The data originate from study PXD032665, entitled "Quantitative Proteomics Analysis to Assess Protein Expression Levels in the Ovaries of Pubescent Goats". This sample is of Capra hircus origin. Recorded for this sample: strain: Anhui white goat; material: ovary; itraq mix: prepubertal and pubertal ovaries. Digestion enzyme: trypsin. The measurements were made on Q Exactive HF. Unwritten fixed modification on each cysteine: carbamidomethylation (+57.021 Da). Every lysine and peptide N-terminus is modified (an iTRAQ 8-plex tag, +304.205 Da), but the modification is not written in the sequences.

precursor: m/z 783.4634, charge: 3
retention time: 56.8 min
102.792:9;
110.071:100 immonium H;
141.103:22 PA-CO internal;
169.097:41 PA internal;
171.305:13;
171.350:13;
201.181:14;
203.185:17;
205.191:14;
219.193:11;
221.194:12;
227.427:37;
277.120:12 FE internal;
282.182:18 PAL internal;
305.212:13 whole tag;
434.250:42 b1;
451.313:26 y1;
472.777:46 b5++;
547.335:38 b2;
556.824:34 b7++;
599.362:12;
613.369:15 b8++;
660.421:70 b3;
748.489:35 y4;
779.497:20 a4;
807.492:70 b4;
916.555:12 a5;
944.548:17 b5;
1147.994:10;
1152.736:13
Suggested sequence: ELLFHPALFEVPSLK (very strong)
Mods: only the fixed ones; Molecular formula: C99[13C]14H178N24[15N]2O27; Calculated monoisotopic mass: 2347.3765 Da; Precursor mass error: -3.5 ppm; Intensity explained: 78%; Bonds covered: 9 of 14; Residues whose order the peaks leave open: P6-A7, F9-V11, P12-L14